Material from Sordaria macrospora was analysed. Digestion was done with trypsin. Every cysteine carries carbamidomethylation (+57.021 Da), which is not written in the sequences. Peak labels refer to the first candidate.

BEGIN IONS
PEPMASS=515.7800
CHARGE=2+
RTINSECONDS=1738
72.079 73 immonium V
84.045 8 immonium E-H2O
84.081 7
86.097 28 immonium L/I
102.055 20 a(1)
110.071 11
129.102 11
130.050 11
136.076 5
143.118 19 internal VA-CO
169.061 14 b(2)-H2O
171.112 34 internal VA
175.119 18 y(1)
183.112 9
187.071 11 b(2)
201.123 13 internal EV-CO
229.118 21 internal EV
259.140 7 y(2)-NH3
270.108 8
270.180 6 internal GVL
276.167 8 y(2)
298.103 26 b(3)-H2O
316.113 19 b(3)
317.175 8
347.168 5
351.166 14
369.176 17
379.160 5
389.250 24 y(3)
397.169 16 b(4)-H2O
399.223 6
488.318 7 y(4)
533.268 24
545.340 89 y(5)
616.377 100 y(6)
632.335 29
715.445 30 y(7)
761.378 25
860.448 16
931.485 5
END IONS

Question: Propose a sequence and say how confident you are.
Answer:
#1 EGEVAGVLTR: 99%

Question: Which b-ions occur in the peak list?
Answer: b2 and b3.

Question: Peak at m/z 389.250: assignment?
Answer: m/z 389.250: y(3), the last 3 residues (LTR), charge 1+.

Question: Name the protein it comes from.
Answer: Spindle pole body component (SMACR_00748, A0A8S8ZZZ8), residues 469 to 478.

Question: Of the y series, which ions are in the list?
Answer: y1, y2, y3, y4, y5, y6 and y7.